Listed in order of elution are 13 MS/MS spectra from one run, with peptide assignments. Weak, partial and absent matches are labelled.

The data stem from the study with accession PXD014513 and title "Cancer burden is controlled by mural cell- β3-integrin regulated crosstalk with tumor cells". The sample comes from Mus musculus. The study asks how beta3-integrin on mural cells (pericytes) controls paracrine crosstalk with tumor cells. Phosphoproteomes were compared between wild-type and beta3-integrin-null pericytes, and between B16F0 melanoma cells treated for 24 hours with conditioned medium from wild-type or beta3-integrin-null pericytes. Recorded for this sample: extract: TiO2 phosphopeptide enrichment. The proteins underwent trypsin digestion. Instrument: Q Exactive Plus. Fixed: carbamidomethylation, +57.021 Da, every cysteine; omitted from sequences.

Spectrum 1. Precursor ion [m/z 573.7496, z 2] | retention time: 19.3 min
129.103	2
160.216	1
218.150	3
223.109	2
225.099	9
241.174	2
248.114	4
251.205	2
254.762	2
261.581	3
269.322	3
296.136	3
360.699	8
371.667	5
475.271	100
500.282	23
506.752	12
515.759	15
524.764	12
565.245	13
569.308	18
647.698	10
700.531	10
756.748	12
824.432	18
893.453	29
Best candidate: HSAPSS[+79.9663]PNAAK
Match probability: 0.45
Lower-ranked matches: HSAPS[+79.9663]SPNAAK (0.05)
Ions assigned (best match): 129.10 = y(1)-H2O, 218.15 = y(2), 225.10 = b(2), 296.14 = b(3), 500.28 = y(5), 524.76 = p-H3PO4^2+, 565.25 = p-NH3^2+, 569.31 = y(6)-H3PO4, 824.43 = y(9)-H3PO4

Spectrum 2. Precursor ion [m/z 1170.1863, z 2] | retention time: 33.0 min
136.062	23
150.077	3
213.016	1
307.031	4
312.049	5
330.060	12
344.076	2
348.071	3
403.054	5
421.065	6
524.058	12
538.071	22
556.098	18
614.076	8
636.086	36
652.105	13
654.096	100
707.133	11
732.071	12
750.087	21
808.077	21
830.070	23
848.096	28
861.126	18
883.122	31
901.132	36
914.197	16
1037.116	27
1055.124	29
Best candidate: no reliable match

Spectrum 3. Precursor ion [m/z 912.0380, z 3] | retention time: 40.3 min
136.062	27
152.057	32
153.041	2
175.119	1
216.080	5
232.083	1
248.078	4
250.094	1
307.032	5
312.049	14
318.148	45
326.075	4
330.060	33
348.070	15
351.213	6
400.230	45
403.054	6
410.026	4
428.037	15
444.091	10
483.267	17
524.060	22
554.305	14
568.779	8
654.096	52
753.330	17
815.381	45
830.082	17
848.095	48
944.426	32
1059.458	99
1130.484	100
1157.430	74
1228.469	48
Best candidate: SGT[+79.9663]PPRPGSVTNM[+15.9949]QADECTAT[+79.9663]PQR
Match probability: 0.75
Lower-ranked matches: S[+79.9663]GTPPRPGSVTNM[+15.9949]QADECTAT[+79.9663]PQR (0.15)
Source protein: Serine/arginine repetitive matrix protein 2 (Srrm2, Q8BTI8); Protein's organism: Mus musculus
Ions assigned (best match): 175.12 = y(1), 326.08 = b(3), 351.21 = int. PPR, 400.23 = y(3), 483.27 = y(4)-H3PO4, 554.31 = y(5)-H3PO4, 753.33 = y(6), 815.38 = y(7)-H3PO4, 944.43 = y(8)-H3PO4, 1059.46 = y(9)-H3PO4, 1130.48 = y(10)-H3PO4, 1157.43 = y(9), 1228.47 = y(10)

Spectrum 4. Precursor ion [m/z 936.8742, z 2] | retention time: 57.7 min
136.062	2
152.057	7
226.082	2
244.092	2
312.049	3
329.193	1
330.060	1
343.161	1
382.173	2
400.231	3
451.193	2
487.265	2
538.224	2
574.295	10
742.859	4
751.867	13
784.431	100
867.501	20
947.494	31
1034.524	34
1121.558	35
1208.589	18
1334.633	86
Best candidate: SS[+79.9663]SVGS[+79.9663]SSSYPISSAGPR
Match probability: 0.45
Lower-ranked matches: S[+79.9663]SSVGS[+79.9663]SSSYPISSAGPR (0.30); SSS[+79.9663]VGS[+79.9663]SSSYPISSAGPR (0.20)
Source protein: Plectin (Plec, Q9QXS1); Protein's organism: Mus musculus
Ions assigned (best match): 244.09 = b(3)-H3PO4, 329.19 = y(3), 343.16 = b(4)-H3PO4, 400.23 = y(4), 487.27 = y(5), 574.30 = y(6), 784.43 = y(8), 947.49 = y(9), 1034.52 = y(10), 1121.56 = y(11), 1208.59 = y(12), 1334.63 = y(14)-H3PO4

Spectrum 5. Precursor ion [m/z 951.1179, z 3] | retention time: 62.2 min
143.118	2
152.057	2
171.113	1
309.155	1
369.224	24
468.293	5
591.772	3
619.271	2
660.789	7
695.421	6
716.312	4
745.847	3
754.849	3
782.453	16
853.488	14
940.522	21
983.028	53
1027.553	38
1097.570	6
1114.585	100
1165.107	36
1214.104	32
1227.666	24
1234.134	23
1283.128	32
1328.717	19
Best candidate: AVSS[+79.9663]PPTS[+79.9663]PRPGSAATISSSASNIVPPR
Match probability: 0.75
Lower-ranked matches: AVS[+79.9663]SPPTS[+79.9663]PRPGSAATISSSASNIVPPR (0.15)
Source protein: Signal recognition particle subunit SRP72 (Srp72, F8VQC1); Protein's organism: Mus musculus
Ions assigned (best match): 143.12 = a(2), 171.11 = b(2), 369.22 = y(3), 468.29 = y(4), 695.42 = y(6), 716.31 = int. PPTS[+79.9663]PR, 782.45 = y(7), 853.49 = y(8), 940.52 = y(9), 983.03 = y(20)^2+, 1027.55 = y(10), 1114.59 = y(11), 1165.11 = y(24)-H3PO4^2+, 1214.10 = y(24)^2+, 1227.67 = y(12), 1328.72 = y(13)

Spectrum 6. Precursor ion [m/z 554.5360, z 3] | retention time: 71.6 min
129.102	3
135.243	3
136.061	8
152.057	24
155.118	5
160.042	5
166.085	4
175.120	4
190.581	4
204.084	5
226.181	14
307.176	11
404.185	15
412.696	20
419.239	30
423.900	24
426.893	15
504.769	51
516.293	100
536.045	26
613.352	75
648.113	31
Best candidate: unassigned

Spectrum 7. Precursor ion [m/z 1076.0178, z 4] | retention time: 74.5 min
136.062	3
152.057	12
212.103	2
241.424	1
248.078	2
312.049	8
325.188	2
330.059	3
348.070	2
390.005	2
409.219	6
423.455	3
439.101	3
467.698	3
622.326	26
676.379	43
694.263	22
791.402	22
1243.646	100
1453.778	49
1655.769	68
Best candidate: no reliable match

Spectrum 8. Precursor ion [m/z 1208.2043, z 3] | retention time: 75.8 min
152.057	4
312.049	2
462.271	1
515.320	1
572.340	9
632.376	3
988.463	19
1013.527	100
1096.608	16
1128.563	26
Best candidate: EVDPSTGELQSLQM[+15.9949]PESEGPS[+79.9663]SLDPSQEGPTGLK
Match probability: 0.10
Lower-ranked matches: EVDPSTGELQSLQM[+15.9949]PES[+79.9663]EGPSSLDPSQEGPTGLK (0.10); EVDPSTGELQSLQM[+15.9949]PESEGPSS[+79.9663]LDPSQEGPTGLK (0.10); EVDPS[+79.9663]TGELQSLQM[+15.9949]PESEGPSSLDPSQEGPTGLK (0.10)
Ions assigned (best match): 515.32 = y(5), 572.34 = y(6), 1013.53 = y(10), 1128.56 = y(11)

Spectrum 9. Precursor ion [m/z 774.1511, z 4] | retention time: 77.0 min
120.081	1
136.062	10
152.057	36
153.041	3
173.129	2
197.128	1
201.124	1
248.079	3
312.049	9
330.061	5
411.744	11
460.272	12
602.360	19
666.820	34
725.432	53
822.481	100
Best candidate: LSGINEIPRPFS[+79.9663]PPVTSNTSPPPTAPLAR
Match probability: 0.30
Lower-ranked matches: LSGINEIPRPFSPPVTSNTS[+79.9663]PPPTAPLAR (0.15)
Ions assigned (best match): 120.08 = imm. F, 173.13 = a(2), 197.13 = int. PV, 201.12 = b(2), 411.74 = y(8)^2+, 460.27 = y(9)^2+, 725.43 = y(7), 822.48 = y(8)

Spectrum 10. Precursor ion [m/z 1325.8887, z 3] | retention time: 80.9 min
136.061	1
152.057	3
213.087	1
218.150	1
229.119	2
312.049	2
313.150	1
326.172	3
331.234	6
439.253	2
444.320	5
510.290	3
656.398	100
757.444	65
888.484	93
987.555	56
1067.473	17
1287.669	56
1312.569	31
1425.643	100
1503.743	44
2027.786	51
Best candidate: IDEPNTPYHNMIGDDEDAYS[+79.9663]DSEGNEVMTPDILAK
Match probability: 0.60
Lower-ranked matches: IDEPNTPYHNMIGDDEDAY[+79.9663]SDSEGNEVMTPDILAK (0.15); IDEPNTPYHNMIGDDEDAYSDS[+79.9663]EGNEVMTPDILAK (0.10)
Ions assigned (best match): 213.09 = int. PD, 218.15 = y(2), 229.12 = b(2), 313.15 = int. PNT, 326.17 = int. PDI, 331.23 = y(3), 439.25 = int. PDIL, 444.32 = y(4), 510.29 = int. PDILA, 656.40 = y(6), 757.44 = y(7), 888.48 = y(8), 987.56 = y(9), 1067.47 = b(9), 1287.67 = y(12), 1312.57 = b(11), 1425.64 = b(12), 1503.74 = y(14)

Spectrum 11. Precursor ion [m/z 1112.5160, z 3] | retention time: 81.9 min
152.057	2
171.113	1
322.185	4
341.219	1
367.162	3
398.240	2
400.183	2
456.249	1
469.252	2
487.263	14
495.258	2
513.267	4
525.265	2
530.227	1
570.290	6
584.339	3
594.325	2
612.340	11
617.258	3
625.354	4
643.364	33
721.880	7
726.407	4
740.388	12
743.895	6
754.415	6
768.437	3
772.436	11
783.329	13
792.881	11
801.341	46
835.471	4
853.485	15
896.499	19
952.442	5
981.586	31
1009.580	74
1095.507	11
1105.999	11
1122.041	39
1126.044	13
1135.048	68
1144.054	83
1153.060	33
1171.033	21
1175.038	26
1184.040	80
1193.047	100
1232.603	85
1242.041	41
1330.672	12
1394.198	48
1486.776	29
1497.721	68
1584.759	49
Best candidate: RVALGDGVQLPPGDYSTT[+79.9663]PGGTLFSTT[+79.9663]PGGTR
Match probability: 0.15
Lower-ranked matches: RVALGDGVQLPPGDYS[+79.9663]TTPGGTLFSTT[+79.9663]PGGTR (0.10); RVALGDGVQLPPGDY[+79.9663]STTPGGTLFSTT[+79.9663]PGGTR (0.05); RVALGDGVQLPPGDYSTT[+79.9663]PGGTLFS[+79.9663]TTPGGTR (0.05)
Ions assigned (best match): 469.25 = y(5)-H2O, 487.26 = y(5), 768.44 = b(8), 896.50 = b(9), 981.59 = a(10), 1009.58 = b(10), 1330.67 = y(14)-H3PO4

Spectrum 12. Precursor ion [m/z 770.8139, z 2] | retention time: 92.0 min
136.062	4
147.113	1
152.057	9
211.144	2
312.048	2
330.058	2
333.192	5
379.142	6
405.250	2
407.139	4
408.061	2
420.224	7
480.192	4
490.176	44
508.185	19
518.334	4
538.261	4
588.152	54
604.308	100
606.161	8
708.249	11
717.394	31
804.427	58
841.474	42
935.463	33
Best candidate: not identified

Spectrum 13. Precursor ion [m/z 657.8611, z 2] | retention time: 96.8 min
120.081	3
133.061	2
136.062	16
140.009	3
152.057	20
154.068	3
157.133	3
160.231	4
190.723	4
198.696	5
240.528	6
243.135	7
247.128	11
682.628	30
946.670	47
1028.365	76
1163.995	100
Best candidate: ELIEIISGAAALD
Match probability: 0.25
Lower-ranked matches: none found
Ions assigned: 243.14 = b(2), 247.13 = y(2)